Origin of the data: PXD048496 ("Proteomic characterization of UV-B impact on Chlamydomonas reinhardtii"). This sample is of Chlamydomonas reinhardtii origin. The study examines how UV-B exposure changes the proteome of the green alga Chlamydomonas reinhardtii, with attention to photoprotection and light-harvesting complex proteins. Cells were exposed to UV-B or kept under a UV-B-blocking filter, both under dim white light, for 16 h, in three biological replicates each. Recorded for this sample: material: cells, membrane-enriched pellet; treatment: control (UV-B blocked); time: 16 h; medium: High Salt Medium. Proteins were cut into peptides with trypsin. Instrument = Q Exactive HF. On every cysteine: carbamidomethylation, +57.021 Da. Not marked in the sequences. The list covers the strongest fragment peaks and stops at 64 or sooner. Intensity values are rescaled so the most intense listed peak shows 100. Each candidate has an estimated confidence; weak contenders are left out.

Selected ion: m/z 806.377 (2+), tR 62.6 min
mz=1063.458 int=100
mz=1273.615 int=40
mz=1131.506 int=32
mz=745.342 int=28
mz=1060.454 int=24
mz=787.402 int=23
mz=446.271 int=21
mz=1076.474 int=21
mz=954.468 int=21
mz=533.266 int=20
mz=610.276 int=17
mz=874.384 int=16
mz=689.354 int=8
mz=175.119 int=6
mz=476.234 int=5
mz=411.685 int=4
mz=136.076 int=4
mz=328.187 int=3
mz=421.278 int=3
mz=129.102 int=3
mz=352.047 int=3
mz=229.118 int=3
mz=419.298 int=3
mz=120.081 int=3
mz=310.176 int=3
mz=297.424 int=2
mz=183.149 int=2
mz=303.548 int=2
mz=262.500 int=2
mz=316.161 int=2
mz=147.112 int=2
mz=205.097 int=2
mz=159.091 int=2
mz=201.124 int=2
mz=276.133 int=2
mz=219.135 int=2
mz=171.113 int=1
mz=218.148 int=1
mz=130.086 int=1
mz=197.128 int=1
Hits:
#1 FGLYAWEPDGSVDR [very high]
Modified residues: none
Calculated monoisotopic mass: 1610.7365 Da
Cleavages seen: 7 of 13
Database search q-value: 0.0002
Protein's organism: Chlamydomonas reinhardtii
Neutral mass: 1610.739 Da
Order not fixed by the main ion series: F1-G2, L3-Y4, P8-D9, G10-D13
Fragment annotation:
y_1	175.119
y_5	533.266
y_7	745.342
y_8	874.384
y_9	1060.454
y_10	1131.506
b_2	205.097
immonium F	120.081
immonium Y	136.076
immonium W	159.091